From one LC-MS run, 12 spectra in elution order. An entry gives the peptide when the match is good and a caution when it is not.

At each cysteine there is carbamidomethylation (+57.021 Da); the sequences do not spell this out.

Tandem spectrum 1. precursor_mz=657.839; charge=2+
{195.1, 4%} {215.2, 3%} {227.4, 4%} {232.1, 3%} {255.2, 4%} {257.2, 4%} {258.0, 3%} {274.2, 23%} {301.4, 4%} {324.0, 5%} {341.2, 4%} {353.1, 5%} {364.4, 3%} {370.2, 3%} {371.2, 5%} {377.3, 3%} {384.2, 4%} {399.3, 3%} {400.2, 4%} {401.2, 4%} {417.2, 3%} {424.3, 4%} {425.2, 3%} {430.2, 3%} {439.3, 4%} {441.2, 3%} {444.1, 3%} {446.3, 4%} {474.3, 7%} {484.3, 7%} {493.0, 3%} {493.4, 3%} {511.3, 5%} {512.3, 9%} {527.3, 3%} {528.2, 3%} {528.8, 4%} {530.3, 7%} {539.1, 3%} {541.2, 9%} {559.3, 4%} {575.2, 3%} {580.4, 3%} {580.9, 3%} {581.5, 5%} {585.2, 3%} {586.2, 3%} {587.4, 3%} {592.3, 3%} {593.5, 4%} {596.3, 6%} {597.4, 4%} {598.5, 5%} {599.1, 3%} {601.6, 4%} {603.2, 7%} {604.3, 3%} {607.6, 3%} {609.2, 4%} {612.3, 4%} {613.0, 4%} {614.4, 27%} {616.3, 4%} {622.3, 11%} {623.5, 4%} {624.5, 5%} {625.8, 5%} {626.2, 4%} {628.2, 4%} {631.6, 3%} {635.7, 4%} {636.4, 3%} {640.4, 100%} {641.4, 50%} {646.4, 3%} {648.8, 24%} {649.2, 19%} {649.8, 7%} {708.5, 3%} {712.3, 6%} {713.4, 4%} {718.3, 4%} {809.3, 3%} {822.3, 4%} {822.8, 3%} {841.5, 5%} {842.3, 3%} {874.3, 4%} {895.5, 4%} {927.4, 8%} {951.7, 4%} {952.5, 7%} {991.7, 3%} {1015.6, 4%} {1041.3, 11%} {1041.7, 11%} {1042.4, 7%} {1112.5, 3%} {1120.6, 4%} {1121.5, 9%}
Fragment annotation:
  274.2 y2
  424.3 b4-NH3
  441.2 b4
  474.3 y4
  512.3 b9-H2O²⁺
  580.4 b5-NH3
  603.2 y5
  604.3 y5 M+1
  622.3 y10²⁺
  648.8 parent-H2O²⁺
  712.3 b6
  718.3 y6
  841.5 b7
  842.3 b7 M+1
  895.5 b8-NH3
  1041.3 b9
Peptide: AQQLRDEAEVR
Estimated confidence: leaning, 75%
Neutral mass: 1313.663 Da

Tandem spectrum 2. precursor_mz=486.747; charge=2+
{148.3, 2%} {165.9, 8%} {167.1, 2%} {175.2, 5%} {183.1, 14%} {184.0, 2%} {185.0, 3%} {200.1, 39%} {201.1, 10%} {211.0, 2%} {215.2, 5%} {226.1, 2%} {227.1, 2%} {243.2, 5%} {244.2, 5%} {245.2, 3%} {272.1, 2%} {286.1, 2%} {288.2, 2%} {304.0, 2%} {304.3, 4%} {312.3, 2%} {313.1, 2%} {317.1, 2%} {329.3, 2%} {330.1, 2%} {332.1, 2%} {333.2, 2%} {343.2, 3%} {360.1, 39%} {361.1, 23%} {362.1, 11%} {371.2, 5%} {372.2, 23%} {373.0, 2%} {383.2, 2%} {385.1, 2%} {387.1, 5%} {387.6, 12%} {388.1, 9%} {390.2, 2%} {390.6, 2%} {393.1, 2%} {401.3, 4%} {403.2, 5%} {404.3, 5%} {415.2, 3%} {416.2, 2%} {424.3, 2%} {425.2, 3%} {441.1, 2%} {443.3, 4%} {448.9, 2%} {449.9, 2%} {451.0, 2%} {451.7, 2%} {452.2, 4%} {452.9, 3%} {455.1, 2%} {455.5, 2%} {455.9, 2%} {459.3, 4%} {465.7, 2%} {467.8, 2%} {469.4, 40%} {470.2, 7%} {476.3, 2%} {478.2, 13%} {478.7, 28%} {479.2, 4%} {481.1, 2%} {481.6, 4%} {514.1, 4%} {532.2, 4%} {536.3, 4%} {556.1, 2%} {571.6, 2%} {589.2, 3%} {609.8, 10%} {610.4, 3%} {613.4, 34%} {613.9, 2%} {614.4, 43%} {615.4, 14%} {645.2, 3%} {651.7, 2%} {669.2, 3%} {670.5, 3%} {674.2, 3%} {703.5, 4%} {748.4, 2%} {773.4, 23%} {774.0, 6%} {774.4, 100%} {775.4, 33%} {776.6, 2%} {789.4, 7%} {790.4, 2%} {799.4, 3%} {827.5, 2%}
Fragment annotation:
  175.2 y1
  183.1 b2-NH3
  200.1 b2
  286.1 y2-H2O
  304.3 y2
  360.1 b3
  387.6 y6²⁺
  403.2 y3
  613.4 y5
  773.4 y6
Peptide: AQCPIVER
Estimated confidence: leaning, 65%
Neutral mass: 971.479 Da

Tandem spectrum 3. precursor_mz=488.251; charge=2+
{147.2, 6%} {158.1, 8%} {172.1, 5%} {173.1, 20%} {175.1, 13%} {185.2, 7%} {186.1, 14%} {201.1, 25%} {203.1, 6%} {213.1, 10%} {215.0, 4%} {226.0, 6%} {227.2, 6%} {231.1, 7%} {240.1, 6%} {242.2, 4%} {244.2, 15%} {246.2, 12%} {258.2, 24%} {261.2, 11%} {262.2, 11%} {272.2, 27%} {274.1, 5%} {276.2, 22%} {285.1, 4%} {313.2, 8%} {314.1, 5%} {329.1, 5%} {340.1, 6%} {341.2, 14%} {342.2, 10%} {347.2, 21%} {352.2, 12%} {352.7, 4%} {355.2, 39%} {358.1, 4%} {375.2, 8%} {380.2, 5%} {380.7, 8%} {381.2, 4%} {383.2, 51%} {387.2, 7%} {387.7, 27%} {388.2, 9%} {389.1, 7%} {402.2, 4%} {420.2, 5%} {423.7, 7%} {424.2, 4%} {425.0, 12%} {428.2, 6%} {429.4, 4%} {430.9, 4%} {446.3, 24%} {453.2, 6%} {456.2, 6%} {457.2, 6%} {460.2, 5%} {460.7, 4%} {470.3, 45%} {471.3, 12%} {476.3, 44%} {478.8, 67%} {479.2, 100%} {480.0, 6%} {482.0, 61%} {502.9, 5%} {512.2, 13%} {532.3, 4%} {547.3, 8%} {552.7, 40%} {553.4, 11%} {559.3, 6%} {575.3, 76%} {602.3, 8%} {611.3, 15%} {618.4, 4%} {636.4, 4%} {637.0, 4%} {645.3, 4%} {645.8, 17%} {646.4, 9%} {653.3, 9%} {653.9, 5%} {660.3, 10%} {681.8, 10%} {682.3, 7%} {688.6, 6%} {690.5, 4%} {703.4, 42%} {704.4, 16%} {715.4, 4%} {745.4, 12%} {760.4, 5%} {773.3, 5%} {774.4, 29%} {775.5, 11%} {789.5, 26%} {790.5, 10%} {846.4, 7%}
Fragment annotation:
  147.2 y1
  203.1 a2
  213.1 b2-H2O
  231.1 b2
  258.2 y2-H2O
  276.2 y2
  329.1 y3-H2O
  347.2 y3
  383.2 b4-H2O
  428.2 y4-H2O
  446.3 y4
  479.2 parent-H2O²⁺
  512.2 b5-H2O
  575.3 y5
  611.3 b6-H2O
  682.3 b7-H2O
  745.4 y7
  846.4 y8
Peptide: ETGIEVAEK
Estimated confidence: confident, 99%
Modified residues: none
Chemical formula: C41H70N10O17
Share of listed intensity explained: 29%
Bond coverage: 7 of 8
Neutral mass: 974.487 Da
Residues the ladder does not order: G3-I4

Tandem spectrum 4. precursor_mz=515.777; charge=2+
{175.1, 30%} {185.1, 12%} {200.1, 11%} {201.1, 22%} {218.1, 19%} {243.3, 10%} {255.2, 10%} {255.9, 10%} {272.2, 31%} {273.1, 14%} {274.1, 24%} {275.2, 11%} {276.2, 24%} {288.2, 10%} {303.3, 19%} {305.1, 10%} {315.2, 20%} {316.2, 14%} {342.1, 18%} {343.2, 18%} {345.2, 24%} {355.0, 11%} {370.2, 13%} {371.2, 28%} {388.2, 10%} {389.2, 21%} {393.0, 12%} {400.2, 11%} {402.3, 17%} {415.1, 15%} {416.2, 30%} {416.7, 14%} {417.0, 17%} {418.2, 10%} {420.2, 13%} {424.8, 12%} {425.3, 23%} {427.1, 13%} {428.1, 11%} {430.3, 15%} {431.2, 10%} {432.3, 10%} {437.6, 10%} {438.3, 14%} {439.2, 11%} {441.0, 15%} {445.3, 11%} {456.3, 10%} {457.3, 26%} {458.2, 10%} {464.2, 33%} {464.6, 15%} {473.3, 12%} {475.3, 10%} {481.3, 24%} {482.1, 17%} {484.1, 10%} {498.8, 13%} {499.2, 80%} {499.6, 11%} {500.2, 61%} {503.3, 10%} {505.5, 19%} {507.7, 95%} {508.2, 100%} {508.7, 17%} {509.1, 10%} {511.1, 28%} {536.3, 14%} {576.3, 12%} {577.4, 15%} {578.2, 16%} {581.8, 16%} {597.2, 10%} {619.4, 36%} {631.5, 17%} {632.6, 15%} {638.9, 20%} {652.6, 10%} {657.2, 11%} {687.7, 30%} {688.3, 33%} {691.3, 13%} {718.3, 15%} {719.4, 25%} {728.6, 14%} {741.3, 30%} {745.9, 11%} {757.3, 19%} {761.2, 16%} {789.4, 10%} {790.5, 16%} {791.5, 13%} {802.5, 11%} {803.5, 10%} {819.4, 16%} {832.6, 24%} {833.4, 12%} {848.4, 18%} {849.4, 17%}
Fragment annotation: none made
Peptide: unidentified
Neutral mass: 1029.539 Da

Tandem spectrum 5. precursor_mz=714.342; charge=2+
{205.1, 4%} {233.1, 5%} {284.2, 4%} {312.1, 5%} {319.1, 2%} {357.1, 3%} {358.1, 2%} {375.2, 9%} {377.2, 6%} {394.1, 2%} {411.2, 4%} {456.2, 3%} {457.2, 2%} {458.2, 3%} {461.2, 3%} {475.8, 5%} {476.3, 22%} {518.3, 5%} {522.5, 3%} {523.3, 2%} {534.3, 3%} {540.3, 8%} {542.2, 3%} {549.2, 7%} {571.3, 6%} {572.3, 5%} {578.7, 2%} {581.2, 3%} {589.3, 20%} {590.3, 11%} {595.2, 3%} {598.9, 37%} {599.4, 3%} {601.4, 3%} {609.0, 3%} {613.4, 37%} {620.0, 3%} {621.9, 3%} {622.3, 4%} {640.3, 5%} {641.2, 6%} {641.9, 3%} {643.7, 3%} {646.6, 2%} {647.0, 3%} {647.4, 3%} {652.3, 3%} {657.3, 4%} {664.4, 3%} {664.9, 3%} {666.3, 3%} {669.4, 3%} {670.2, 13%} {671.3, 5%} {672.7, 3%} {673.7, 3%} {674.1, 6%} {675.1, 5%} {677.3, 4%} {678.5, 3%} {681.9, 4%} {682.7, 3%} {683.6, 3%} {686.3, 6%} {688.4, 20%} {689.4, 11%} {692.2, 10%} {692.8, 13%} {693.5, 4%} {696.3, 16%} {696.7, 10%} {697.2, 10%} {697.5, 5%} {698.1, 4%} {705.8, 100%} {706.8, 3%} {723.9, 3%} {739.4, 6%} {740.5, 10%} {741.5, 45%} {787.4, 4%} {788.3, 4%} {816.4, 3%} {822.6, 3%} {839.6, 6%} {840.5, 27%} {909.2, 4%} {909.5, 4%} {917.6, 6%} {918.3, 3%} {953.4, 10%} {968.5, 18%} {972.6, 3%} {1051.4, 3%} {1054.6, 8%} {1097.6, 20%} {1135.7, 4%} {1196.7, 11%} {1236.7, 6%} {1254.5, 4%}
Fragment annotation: none made
Peptide: no reliable match
Neutral mass: 1426.669 Da

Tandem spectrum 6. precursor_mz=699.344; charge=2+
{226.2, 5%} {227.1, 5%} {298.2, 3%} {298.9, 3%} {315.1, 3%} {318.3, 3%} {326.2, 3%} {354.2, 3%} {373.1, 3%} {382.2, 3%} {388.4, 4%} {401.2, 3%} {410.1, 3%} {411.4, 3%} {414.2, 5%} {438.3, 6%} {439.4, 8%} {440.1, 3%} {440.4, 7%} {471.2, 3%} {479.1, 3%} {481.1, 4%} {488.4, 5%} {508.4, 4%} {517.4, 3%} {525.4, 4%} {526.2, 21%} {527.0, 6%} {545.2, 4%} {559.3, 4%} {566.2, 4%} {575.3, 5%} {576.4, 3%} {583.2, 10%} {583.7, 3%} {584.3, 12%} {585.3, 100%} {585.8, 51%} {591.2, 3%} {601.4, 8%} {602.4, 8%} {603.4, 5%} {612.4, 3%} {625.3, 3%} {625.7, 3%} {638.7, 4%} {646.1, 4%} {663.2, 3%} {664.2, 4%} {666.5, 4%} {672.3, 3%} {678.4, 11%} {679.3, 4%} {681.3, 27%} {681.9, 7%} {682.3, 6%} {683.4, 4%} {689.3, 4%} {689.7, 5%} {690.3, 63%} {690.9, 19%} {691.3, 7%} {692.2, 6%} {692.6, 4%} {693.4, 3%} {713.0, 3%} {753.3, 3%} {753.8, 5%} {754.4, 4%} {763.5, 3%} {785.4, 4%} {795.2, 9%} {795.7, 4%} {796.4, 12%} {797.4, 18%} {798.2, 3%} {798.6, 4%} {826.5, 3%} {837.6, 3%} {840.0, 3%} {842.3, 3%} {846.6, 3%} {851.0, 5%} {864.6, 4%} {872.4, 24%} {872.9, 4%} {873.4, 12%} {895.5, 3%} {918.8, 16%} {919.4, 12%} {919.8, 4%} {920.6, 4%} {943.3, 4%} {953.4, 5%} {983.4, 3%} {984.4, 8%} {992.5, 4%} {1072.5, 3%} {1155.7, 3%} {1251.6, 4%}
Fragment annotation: none made
Peptide: not identified
Neutral mass: 1396.673 Da

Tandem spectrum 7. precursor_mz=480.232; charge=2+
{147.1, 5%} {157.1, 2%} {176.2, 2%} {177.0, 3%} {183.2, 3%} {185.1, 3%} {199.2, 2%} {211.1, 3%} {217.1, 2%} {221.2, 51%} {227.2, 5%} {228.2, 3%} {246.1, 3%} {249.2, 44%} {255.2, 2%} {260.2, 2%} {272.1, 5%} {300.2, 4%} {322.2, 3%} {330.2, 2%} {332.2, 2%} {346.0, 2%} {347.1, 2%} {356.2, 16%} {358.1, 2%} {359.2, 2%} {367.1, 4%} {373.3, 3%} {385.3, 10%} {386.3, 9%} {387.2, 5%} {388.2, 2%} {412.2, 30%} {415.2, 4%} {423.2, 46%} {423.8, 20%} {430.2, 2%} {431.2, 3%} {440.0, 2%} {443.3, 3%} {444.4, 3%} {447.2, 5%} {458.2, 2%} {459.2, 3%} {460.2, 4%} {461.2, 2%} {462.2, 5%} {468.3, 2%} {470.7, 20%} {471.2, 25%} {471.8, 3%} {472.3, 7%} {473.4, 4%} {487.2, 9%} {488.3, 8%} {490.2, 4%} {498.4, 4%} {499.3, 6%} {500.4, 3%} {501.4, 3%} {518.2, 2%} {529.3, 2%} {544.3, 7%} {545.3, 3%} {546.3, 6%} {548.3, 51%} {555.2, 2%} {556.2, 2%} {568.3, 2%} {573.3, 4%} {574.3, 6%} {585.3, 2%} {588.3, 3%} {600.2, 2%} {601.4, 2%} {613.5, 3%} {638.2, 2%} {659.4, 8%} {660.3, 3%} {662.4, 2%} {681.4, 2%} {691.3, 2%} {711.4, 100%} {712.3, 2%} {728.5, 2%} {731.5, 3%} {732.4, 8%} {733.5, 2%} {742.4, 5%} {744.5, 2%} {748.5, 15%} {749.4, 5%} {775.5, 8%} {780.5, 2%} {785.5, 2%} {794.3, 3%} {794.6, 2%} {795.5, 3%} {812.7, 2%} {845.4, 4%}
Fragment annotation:
  221.2 a2
  249.2 b2
  322.2 y2
  356.2 y5²⁺
  412.2 b3
  471.2 parent-H2O²⁺
  548.3 y4
  638.2 b5
  711.4 y5
  712.3 y5 M+1
Peptide: TFYPEFR
Estimated confidence: doubtful, 35%
Neutral mass: 958.449 Da

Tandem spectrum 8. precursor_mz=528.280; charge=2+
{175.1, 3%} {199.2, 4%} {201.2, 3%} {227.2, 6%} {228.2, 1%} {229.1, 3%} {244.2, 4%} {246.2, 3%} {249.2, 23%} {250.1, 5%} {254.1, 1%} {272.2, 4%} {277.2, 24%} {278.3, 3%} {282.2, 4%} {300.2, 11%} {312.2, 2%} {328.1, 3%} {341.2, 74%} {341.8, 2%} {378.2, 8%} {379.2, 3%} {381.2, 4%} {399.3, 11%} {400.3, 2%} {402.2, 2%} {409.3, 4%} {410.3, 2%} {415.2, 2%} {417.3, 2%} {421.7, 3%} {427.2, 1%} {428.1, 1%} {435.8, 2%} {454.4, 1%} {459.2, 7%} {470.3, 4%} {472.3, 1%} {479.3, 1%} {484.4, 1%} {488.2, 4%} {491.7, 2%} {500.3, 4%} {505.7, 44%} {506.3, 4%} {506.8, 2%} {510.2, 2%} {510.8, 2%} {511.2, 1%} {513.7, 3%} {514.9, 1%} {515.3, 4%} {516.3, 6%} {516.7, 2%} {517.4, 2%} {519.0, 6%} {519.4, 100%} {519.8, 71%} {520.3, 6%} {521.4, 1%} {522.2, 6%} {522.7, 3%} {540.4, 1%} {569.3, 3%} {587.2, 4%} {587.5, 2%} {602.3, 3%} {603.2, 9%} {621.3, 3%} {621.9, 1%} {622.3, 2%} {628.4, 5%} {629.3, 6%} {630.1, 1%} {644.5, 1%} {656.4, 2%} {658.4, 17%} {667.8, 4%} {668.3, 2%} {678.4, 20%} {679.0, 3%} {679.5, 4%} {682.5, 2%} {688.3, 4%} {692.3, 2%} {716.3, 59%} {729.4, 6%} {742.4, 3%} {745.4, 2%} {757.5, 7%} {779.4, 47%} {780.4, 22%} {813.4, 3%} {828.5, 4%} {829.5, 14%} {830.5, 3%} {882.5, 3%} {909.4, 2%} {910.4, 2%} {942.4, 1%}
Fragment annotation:
  229.1 y2-NH3
  246.2 y2
  249.2 a2
  277.2 b2
  378.2 b3
  417.3 b4-H2O
  519.4 parent-H2O²⁺
  621.3 y5
  678.4 y6
  779.4 y7
  780.4 y7 M+1
Peptide: LYTGPMFVK
Estimated confidence: leaning, 75%
Neutral mass: 1054.545 Da

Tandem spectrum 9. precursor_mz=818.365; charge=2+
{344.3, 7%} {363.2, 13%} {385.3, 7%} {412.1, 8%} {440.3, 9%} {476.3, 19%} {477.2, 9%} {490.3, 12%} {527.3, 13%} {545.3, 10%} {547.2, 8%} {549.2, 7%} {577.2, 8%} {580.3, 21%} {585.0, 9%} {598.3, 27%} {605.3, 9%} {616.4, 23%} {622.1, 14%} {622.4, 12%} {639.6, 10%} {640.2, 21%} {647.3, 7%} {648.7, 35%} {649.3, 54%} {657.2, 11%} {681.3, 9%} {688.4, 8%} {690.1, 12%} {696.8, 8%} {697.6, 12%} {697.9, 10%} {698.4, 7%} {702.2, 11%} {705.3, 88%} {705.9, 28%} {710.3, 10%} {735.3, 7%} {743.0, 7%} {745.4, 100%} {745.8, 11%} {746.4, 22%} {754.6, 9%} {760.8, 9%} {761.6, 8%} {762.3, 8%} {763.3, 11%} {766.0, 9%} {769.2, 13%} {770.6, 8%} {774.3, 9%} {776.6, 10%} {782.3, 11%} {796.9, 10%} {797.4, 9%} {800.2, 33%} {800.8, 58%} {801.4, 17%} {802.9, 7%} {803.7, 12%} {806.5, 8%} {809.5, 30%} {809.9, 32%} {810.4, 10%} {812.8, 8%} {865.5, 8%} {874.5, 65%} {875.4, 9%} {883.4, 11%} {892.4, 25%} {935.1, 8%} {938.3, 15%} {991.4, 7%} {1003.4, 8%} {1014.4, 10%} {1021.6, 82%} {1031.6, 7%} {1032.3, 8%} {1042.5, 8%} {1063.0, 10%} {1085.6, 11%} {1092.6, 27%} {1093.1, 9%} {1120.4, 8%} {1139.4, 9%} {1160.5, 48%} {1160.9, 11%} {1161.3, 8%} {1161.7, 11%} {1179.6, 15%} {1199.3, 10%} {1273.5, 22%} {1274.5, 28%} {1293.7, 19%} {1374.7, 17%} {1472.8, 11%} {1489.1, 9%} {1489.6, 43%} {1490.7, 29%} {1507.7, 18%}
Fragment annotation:
  363.2 y3
  476.3 y4
  598.3 b5-H2O
  605.3 y5
  616.4 b5
  745.4 b6 or b13²⁺
  763.3 y7
  809.5 parent-H2O²⁺
  1031.6 b9
  1160.5 b10
  1273.5 b11
  1374.7 a12
  1489.6 b13
  1490.7 b13 M+1
Peptide: EENNEEKSAELESK
Estimated confidence: tentative, 45%
Neutral mass: 1634.715 Da

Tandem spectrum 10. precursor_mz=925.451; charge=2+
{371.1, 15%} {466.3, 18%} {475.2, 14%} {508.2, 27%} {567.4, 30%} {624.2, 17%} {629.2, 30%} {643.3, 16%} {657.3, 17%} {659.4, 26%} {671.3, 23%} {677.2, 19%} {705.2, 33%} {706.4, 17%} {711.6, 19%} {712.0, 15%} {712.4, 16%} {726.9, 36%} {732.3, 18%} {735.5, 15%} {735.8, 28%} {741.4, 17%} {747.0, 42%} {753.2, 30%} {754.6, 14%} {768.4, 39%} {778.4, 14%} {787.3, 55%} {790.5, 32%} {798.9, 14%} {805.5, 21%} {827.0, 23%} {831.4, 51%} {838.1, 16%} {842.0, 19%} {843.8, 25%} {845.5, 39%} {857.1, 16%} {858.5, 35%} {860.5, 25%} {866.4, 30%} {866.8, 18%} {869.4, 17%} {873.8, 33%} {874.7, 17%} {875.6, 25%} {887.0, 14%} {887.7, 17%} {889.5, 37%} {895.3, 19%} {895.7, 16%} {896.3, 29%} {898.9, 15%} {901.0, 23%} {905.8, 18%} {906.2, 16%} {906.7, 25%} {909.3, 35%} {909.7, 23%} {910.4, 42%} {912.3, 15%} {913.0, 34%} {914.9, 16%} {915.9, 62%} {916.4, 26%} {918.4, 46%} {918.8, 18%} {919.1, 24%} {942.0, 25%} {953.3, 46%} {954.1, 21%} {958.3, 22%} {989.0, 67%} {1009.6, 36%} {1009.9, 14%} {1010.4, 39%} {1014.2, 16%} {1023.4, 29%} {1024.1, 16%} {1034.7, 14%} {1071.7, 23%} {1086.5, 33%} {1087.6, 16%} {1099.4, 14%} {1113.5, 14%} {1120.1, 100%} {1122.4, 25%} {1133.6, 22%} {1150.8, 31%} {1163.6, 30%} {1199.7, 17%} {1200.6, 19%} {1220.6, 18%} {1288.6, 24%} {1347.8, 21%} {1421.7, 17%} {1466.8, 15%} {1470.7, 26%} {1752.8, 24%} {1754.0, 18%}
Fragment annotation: none made
Peptide: no reliable match
Neutral mass: 1848.887 Da

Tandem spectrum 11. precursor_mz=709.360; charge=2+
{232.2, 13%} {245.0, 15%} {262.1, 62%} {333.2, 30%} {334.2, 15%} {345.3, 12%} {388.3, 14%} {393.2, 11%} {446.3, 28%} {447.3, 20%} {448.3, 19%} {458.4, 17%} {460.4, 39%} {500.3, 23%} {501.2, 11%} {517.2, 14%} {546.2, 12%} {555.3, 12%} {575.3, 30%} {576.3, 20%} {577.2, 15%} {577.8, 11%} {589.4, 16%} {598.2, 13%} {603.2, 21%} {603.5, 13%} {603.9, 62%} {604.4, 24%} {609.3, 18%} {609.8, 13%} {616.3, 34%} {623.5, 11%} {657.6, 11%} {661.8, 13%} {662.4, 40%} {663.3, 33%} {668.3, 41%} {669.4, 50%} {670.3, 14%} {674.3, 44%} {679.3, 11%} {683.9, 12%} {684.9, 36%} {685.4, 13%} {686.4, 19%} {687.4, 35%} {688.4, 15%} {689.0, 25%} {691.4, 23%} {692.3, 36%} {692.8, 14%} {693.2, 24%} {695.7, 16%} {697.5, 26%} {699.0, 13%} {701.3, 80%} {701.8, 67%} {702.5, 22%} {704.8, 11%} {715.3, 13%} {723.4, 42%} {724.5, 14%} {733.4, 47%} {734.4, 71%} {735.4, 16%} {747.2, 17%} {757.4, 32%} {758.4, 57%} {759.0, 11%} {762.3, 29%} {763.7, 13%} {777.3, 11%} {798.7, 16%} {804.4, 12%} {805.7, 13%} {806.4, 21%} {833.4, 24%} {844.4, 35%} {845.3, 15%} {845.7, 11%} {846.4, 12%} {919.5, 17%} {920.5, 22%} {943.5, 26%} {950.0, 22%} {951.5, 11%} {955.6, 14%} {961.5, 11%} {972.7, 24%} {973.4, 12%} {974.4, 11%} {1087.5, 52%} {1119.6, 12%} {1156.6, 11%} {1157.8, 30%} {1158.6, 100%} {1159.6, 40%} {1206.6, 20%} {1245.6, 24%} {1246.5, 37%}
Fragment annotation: none made
Peptide: unassigned
Neutral mass: 1416.705 Da

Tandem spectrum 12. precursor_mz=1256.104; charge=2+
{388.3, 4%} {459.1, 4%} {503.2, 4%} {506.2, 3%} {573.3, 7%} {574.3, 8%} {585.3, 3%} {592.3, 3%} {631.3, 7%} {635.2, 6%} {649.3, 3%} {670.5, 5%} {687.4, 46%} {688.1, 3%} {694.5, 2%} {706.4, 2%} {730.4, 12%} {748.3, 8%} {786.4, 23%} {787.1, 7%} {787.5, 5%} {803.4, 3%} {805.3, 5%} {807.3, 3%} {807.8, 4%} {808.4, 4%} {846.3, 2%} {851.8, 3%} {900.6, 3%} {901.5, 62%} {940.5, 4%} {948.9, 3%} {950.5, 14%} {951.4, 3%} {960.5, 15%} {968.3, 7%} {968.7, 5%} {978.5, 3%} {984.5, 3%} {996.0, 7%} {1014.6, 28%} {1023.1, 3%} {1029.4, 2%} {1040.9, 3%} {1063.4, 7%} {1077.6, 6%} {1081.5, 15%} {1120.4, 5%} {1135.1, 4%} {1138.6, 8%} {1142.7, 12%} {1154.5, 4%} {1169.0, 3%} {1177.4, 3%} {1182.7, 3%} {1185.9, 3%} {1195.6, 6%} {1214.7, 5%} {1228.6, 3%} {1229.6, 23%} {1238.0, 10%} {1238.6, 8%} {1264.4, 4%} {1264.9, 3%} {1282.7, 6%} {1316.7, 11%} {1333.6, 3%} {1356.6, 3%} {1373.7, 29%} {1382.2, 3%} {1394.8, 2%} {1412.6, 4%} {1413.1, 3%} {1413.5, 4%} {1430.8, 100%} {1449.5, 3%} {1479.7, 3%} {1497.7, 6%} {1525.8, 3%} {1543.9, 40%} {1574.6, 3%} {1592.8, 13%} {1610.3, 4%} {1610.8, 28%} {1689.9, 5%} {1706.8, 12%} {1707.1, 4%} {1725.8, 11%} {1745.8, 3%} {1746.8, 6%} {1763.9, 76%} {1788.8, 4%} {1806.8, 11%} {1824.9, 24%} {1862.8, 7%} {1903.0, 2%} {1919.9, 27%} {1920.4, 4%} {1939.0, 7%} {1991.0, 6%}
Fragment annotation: none made
Peptide: none found
Neutral mass: 2510.193 Da

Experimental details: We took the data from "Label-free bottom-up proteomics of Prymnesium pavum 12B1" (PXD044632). Sample: Prymnesium parvum. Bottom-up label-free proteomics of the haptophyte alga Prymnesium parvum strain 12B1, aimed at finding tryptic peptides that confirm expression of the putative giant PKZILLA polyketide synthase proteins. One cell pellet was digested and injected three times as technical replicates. Experimental condition: strain: 12B1; material: lyophilized cell pellet; extract: tryptic peptides (urea/SDS lysate). Proteins were proteolysed with trypsin. Spectra were recorded on Orbitrap Fusion using CID fragmentation. Fragment masses are of low resolution, good to about 0.5 m/z.